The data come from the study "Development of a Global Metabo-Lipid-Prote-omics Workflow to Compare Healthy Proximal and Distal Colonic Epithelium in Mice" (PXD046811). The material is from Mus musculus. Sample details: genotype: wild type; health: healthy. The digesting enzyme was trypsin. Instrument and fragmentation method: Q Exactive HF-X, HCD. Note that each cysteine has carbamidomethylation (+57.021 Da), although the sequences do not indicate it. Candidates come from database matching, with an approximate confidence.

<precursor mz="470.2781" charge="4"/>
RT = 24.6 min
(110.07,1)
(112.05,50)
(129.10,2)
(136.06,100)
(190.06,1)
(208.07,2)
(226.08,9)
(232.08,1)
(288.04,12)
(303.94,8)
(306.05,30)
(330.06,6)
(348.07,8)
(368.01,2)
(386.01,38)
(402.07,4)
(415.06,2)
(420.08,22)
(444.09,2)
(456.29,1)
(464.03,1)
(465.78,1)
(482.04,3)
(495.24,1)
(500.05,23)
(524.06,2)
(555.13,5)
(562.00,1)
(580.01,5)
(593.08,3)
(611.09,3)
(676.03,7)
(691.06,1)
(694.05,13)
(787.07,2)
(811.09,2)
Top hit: QQAKPAATKPATTKPLAR, toss-up
Fragment matches: y4 at 456.29, p-H2O^4 at 465.78